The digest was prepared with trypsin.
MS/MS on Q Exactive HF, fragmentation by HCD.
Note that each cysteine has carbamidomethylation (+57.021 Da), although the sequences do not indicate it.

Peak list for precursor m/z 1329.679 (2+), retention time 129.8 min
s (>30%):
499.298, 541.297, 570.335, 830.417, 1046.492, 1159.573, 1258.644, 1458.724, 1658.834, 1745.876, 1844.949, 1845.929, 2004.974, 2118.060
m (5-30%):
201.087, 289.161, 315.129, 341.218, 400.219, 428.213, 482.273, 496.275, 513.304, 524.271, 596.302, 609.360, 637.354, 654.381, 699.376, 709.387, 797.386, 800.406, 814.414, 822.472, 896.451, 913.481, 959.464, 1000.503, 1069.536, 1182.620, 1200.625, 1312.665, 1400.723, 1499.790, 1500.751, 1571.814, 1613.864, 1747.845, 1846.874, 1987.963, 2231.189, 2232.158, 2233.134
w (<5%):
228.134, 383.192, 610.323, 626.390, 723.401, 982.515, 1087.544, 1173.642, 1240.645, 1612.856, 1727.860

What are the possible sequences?
AENILLCVSSLEAVLSEMEAPINR
Assignment confidence: 0.99
Lower-ranked matches: none found

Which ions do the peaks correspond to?
201.087 is b2, 228.134 is NI internal, 289.161 is y2, 315.129 is b3, 341.218 is NIL internal, 400.219 is a4, 428.213 is b4, 482.273 is y4-NH3, 499.298 is y4, 513.304 is a5, 524.271 is b5-NH3, 541.297 is b5, 570.335 is y5, 626.390 is a6, 637.354 is b6-NH3, 654.381 is b6, 699.376 is y6, 797.386 is b7-NH3, 814.414 is b7, 830.417 is y7, 896.451 is b8-NH3, 913.481 is b8, 959.464 is y8, 982.515 is b9-H2O, 1000.503 is b9, 1046.492 is y9, 1069.536 is b10-H2O, 1087.544 is b10, 1159.573 is y10, 1182.620 is b11-H2O, 1200.625 is b11, 1240.645 is y11-H2O, 1258.644 is y11, 1400.723 is b13, 1458.724 is y13, 1499.790 is b14, 1571.814 is y14, 1612.856 is b15, 1613.864 is b15 isotope, 1658.834 is y15, 1727.860 is y16-H2O, 1745.876 is y16, 1844.949 is y17, 1987.963 is y18-NH3, 2004.974 is y18, 2118.060 is y19

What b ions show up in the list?
b2, b3, b4, b5, b6, b7, b8, b9, b10, b11, b13, b14 and b15.